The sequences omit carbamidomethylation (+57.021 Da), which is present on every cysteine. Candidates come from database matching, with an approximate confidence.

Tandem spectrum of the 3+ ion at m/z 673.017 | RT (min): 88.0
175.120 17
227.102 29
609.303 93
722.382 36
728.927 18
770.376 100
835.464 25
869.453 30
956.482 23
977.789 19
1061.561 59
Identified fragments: 175.120 (y1 +R); 609.303 (y5); 722.382 (y6 +L); 835.464 (y7 +L); 1061.561 (y9 +PE); 770.376 (b8); 869.453 (b9 +V); 956.482 (b10 +S); 227.102 (internal PE)
Proposed peptide: DRAAVAEGVSPELLAEYAR
Confidence: very likely, 90%
Modified residues: none
Formula: C87H141N25O30
Intensity explained: 92%
Bond coverage: 7 of 18
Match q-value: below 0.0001
Stretches of unproven order: D1-G8, P11-E12, A15-A18

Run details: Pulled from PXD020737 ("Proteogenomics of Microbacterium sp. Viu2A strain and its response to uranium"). Sample species: Microbacterium sp. Conditions of this sample: strain: Viu2A. Digestion enzyme: trypsin. Tandem mass spectra were obtained on Q Exactive HF.